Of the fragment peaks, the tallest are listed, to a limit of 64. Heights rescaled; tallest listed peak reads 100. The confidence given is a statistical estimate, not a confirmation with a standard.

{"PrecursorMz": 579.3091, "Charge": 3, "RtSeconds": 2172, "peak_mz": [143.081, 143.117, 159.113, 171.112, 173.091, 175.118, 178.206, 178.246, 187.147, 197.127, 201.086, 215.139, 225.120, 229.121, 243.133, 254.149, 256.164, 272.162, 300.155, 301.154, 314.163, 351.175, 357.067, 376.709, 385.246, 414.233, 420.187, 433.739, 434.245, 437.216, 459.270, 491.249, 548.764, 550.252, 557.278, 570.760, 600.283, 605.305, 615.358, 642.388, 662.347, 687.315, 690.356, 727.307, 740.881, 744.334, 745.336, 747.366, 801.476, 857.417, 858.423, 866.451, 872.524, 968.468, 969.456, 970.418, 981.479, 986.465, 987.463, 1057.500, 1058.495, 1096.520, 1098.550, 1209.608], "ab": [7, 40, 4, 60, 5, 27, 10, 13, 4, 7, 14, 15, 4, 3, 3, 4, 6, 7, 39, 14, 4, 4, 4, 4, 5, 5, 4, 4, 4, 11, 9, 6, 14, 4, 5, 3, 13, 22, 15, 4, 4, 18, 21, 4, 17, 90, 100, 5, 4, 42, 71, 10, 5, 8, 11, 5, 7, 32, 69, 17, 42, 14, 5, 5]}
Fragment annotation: 175.118 (y1); 459.270 (y5); 615.358 (y7); 376.709 (y8(2+)); 866.451 (y10); 433.739 (y10(2+)); 981.479 (y11); 491.249 (y11(2+)); 1096.520 (y12); 548.764 (y12(2+)); 1209.608 (y13); 605.305 (y13(2+)); 690.356 (y15(2+)); 740.881 (y16(2+)); 143.081 (b2); 256.164 (b3); 414.233 (b5)
Proposed sequence: AALTGLLDDGGHGVAAAAR
Match confidence: confident
Molecular formula: C73H122N24O25
Calculated monoisotopic mass: 1734.9013 Da
Mass error: +2.4 ppm
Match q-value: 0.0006
Protein: Uncharacterized protein (I4F81_004621, A0ACC3BVY2)
Location: 281-299
Precursor neutral mass: 1734.905 Da
Peptide ends: one end was not made by the enzyme
Stretches of unproven order: G13-V14

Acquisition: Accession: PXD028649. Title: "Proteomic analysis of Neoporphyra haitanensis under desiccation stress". Derived from Pyropia haitanensis. The study asks how the intertidal red alga Neoporphyra haitanensis responds at the protein level to desiccation and rehydration cycling. Thalli were air-dried to set relative water contents and then rehydrated. These runs compare fully hydrated thalli with thalli dried to 5% relative water content, using label-free proteomics. The sample was digested using trypsin. Instrument: Orbitrap Fusion Lumos; fragmentation: HCD.